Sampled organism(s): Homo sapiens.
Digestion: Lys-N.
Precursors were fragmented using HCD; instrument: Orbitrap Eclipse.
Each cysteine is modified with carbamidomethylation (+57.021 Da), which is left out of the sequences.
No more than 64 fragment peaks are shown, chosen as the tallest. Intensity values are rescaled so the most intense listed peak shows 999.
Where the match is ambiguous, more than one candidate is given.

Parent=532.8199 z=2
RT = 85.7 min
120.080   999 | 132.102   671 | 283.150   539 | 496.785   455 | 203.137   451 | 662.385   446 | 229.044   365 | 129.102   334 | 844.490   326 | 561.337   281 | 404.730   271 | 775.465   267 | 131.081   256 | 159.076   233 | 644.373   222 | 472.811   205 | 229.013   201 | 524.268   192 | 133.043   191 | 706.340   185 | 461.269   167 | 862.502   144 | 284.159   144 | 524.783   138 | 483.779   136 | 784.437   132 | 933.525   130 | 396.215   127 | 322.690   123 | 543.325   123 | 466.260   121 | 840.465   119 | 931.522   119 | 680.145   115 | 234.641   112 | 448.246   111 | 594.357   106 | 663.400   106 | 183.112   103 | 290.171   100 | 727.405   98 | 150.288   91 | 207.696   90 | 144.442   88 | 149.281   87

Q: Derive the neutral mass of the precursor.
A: 1063.625 Da = 2 × (m/z − 1.00728).

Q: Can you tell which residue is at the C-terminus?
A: Leucine or isoleucine, i.e. L/I.

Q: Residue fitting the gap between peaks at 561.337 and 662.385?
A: Spacing 101.048 -> threonine (T), residue mass 101.048.

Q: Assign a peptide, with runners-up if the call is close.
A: KAFTLTISAL (confidence 99%)

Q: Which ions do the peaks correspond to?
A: imm. F = 120.080 | y1 = 132.102 | y2 = 203.137 | b6 = 662.385 | b8-H2O = 844.490 | b5 = 561.337 | b7 = 775.465 | int. SA-CO = 131.081 | int. SA = 159.076 | b6-H2O = 644.373 | b8 = 862.502 | b9 = 933.525 | b6-H2O++ = 322.690 | b5-H2O = 543.325 | b2-NH3 = 183.112 | y3 = 290.171